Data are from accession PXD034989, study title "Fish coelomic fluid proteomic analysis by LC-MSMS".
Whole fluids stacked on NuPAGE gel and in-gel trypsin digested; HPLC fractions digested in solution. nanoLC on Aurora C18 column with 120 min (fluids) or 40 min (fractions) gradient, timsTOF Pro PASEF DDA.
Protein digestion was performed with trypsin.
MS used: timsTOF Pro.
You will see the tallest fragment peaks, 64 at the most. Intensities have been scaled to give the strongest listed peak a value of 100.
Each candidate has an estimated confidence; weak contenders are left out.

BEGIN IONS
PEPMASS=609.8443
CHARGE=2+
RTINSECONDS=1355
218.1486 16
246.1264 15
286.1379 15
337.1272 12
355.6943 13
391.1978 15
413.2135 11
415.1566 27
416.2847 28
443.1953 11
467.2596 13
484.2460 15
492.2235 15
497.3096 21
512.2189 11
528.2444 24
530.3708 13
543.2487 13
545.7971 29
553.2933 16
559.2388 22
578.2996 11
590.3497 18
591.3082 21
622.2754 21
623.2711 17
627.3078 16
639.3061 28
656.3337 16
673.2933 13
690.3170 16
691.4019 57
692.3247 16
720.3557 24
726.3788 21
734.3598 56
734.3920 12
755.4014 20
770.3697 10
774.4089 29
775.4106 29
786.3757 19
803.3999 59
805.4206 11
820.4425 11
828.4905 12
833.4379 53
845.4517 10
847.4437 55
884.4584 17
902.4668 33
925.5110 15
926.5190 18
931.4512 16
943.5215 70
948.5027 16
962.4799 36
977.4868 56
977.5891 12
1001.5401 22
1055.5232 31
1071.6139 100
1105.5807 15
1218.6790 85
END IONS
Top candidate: FKDNANIVVAK
Posterior probability: 99%
PTMs: none
Chemical formula: C55H91N15O16
Precursor mass error: -2.3 ppm
Explained intensity: 37%
Cleavages seen: 7 of 10
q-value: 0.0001
Order taken from the database: N4-N6, A10-K11
Fragment matches: 218.1486 y2; 391.1978 b3; 413.2135 internal NANI; 415.1566 internal DNAN; 416.2847 y4; 673.2933 b6-NH3; 690.3170 b6; 775.4106 a7; 786.3757 b7-NH3; 803.3999 b7; 828.4905 y8; 884.4584 b8-H2O; 902.4668 b8; 925.5110 y9-H2O; 943.5215 y9; 1001.5401 b9; 1071.6139 y10; 1218.6790 p